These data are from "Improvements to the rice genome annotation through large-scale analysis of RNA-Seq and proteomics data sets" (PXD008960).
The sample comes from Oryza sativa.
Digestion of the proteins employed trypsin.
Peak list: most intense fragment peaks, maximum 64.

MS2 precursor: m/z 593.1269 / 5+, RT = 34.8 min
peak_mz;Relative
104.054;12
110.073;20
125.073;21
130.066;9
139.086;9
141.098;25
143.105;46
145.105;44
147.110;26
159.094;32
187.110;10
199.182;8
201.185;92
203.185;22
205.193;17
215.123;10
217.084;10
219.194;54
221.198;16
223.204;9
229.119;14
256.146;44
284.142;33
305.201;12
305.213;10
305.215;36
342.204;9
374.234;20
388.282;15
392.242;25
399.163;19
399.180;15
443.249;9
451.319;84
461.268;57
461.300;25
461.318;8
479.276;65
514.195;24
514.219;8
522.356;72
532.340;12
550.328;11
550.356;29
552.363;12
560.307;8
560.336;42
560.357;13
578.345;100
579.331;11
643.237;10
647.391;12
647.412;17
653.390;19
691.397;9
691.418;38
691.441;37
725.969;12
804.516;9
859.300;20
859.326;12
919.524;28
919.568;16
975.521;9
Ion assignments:
mz,ion
451.319,y1 +K(itraq8)
522.356,y2 +A
653.390,y3 +M
392.242,b1 +(itraq8)-S
479.276,b2 +S
578.345,b3 +V
691.418,b4 +L
804.516,b5 +L
919.524,b6 +D
725.969,b8++ +VK(itraq8)
461.268,b2-H2O
560.336,b3-H2O
550.356,a3
342.204,internal LLD
399.163,internal PWD
514.195,internal PWDD
643.237,internal PWDDE
104.054,immonium M
159.094,immonium W
305.213,intact tag
Rank 1: (itraq8)-SSVLLDVK(itraq8)PWDDETDMAK(itraq8) (prob. 99%)
Chemical formula: C110[13C]21H213N30[15N]3O41S
Theoretical neutral mass: 2960.5933 Da
Precursor error: +1.6 ppm
Matched intensity: 44%
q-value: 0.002
Observed mass: 2960.598 Da